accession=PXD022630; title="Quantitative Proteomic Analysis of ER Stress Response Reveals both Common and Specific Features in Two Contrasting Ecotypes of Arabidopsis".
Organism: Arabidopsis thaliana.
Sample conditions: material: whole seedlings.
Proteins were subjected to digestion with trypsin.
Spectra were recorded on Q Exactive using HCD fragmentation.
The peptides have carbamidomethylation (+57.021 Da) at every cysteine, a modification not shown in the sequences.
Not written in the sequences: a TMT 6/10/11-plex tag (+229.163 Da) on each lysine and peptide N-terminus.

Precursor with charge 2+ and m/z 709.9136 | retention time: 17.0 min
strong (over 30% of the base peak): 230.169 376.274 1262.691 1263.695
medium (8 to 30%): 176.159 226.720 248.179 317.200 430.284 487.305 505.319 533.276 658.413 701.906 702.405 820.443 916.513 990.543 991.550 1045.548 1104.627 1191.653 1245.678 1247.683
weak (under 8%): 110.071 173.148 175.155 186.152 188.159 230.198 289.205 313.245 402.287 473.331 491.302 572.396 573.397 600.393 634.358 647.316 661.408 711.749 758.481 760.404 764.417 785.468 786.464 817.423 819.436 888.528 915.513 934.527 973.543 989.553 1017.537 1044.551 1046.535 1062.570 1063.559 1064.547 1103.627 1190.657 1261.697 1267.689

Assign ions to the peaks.
y1 +K	376.27
y2 +E	505.32
y3 +E	634.36
y5 +GQ	819.44
b1 +S	317.20
b2 +L	430.28
b3 +G	487.31
b4 +L	600.39
b6 +GQ	785.47
a1	289.21
a2	402.29
a4	572.40
cleaved tag	230.17

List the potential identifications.
1. SLGLGQEEK | 0.99

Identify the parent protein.
(thale cress) hypothetical protein (AT9943_LOCUS2847, A0A7G2DZ50), residues 125 to 133; it is shared, with other genes numbering 1.